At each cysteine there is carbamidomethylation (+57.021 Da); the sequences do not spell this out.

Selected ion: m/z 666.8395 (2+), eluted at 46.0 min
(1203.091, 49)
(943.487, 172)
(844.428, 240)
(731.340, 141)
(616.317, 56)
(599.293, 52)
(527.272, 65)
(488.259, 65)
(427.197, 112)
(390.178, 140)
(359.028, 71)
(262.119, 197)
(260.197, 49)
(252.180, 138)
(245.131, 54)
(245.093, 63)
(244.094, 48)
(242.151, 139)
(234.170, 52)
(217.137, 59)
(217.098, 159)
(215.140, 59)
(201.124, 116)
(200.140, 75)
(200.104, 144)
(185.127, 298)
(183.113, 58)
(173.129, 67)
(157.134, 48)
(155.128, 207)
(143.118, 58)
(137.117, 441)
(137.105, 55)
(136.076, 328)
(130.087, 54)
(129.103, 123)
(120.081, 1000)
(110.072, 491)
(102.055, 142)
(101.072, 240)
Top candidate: FNQVLDQFGEK[Label:13C(6)15N(2)], 99%
Modifications: a heavy SILAC label on K11; Monoisotopic mass: 1331.6601 Da; Precursor error: +3.2 ppm; Share of listed intensity explained: 53%; Bond coverage: 7 of 10; Source protein: 26S proteasome non-ATPase regulatory subunit 3 (PSMD3, O43242); Protein positions: 375-385; Neutral mass: 1331.664 Da; Order not fixed by the main ion series: F1-N2, F8-E10
Fragment assignments:
155.128	y1 +K[Label:13C(6)15N(2)]
488.259	y4 +FGE
616.317	y5 +Q
731.340	y6 +D
844.428	y7 +L
943.487	y8 +V
262.119	b2 +FN
390.178	b3 +Q
137.117	y1-H2O
599.293	y5-NH3
527.272	y9-H2O 2+
245.093	b2-NH3
101.072	imm(Q)
102.055	imm(E)
120.081	imm(F)

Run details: The study looks for host proteins near annexin A3 (ANXA3) in hepatitis C virus-infected hepatoma cells, using BioID2 proximity labeling with SILAC quantification. ANXA3-BioID2 or BioID2-only cells, HCV-infected or uninfected, were biotin-labeled. SILAC-labeled Huh7.5 cells, biotin labeling, streptavidin pull-down of mixed light/heavy lysates, SDS-PAGE and in-gel trypsin digestion; nanoAcquity C18 60 min gradient, Q Exactive DDA top15 HCD. The sample: organism: Homo sapiens; hepatitis C virus; strain: Huh7.5; material: cell lysate streptavidin pull-down; extract: biotinylated proteins, streptavidin enrichment, in-gel trypsin digest. Proteolysis was carried out with trypsin. Spectra were recorded on Q Exactive using HCD fragmentation.